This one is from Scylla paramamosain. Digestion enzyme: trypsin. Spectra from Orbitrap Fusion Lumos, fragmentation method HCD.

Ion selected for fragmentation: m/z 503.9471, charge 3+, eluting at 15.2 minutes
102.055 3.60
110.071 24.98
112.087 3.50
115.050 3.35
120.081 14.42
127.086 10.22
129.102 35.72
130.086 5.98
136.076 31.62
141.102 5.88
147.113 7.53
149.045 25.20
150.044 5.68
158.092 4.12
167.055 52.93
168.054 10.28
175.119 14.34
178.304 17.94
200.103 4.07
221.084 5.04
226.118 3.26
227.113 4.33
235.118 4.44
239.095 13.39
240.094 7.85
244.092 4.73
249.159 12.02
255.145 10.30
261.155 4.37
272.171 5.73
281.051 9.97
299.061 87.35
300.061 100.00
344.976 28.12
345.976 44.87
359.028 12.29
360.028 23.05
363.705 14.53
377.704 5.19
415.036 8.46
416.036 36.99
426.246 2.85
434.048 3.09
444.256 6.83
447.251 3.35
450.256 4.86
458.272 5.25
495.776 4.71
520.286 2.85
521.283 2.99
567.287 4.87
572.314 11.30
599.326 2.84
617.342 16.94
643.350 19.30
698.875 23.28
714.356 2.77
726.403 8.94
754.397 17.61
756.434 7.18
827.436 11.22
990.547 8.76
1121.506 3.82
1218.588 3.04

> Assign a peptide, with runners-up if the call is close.
LYSRPHLAQATPR
Est. probability: 99%

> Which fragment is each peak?
110.071 → imm(H)
112.087 → imm(R-NH3)
136.076 → imm(Y)
158.092 → y1-NH3
175.119 → y1
249.159 → a2
255.145 → y2-NH3
272.171 → y2
377.704 → b6(2+)
426.246 → y4-H2O
444.256 → y4
447.251 → y8(2+)
495.776 → y9(2+)
520.286 → b4
572.314 → y5
599.326 → b5-H2O
617.342 → b5
643.350 → y6
698.875 → y12(2+)
726.403 → a6
754.397 → b6
756.434 → y7
990.547 → y9

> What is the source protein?
Uncharacterized protein (O3P69_004555, A0AAW0UG36), residues 81 to 93.